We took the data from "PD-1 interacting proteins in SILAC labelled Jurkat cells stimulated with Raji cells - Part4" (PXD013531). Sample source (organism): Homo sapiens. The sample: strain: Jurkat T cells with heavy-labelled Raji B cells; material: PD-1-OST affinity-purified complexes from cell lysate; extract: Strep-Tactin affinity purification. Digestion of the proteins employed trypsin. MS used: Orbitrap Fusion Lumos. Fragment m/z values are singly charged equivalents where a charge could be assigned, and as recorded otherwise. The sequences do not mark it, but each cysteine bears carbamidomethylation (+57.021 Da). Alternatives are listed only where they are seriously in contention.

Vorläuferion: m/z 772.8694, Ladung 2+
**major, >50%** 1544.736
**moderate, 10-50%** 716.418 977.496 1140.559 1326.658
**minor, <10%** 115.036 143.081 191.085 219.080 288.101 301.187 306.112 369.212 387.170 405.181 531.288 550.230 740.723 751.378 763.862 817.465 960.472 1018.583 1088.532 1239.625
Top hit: SMSVYCTPNK(+8)PSR(+10)
Estimated confidence: very strong
Modified residues: a heavy SILAC label on K10 and a heavy SILAC label on R13 | Chemical formula: C51[13C]12H103N13[15N]6O21S2 | Calculated monoisotopic mass: 1543.7242 Da | Error: +0.0 ppm | Share of listed intensity explained: 95% | Backbone bonds with an ion: 7 of 12 | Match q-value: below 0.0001 | Protein: Sarcoplasmic/endoplasmic reticulum calcium ATPase 2 (ATP2A2, P16615) | Residues: 493-505 | Taxon: Homo sapiens | Stretches of unproven order: S1-M2, P8-K10, P11-R13
Annotated peaks: 1544.74 precursor; 1140.56 y9; 1326.66 y11; 977.50 y8; 716.42 y6; 817.47 y7; 369.21 y3; 288.10 b3-H2O; 1239.63 y10; 306.11 b3; 387.17 b4-H2O; 219.08 b2; 191.09 a2; 763.86 precursor-H2O++; 960.47 y8-NH3; 405.18 b4; 550.23 b5-H2O